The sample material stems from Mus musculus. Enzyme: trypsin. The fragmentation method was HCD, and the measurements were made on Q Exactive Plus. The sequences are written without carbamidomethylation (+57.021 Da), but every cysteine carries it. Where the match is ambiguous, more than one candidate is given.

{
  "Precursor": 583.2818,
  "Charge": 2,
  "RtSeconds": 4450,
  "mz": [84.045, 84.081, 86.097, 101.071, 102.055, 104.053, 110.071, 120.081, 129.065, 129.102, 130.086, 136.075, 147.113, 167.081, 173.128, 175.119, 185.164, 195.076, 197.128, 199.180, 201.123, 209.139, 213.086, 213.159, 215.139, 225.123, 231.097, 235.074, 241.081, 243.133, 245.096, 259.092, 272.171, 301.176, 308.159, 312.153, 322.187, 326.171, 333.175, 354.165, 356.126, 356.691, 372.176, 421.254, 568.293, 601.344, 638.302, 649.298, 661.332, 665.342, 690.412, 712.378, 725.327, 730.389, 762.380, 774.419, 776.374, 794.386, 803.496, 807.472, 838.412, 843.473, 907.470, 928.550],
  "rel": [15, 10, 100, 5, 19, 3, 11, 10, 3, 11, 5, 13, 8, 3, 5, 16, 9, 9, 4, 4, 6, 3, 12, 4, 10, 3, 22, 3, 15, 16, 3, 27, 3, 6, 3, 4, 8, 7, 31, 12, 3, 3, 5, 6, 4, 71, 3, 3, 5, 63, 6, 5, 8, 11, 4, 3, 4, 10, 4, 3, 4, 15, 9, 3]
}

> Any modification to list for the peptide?
Yes. Modification entry: oxidation on M6.

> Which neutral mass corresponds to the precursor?
1164.549 Da; that is (m/z − 1.00728) times 2.

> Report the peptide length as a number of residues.
9 residues long.

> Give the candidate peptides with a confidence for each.
1. EELEPM(+15.99)VFR (prob. 0.99)

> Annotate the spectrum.
immonium E-H2O	84.045
immonium L/I	86.097
a1	102.055
immonium M	104.053
immonium F	120.081
y1	175.119
int. EL-CO	215.139
int. EL-H2O	225.123
a2	231.097
b2-H2O	241.081
int. EL	243.133
int. PM(+15.99)	245.096
b2	259.092
y5-CH4SO++	301.176
y2	322.187
y5++	333.175
b3-H2O	354.165
b3	372.176
y3	421.254
y4	568.293
y5-CH4SO	601.344
y5	665.342
y6-CH4SO	730.389
y6-H2O	776.374
y6	794.386
y7-CH4SO	843.473
y7	907.470

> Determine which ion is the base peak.
m/z 86.097 corresponds to immonium L/I, i.e. the immonium ion of leucine or isoleucine.

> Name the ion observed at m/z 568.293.
What appears at m/z 568.293 is y4, namely the last 4 residues (MVFR), charge 1+.

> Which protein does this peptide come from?
Prolyl endopeptidase (Prep, Q9QUR6), residues 415 to 423.

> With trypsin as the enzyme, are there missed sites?
Missed sites: 0.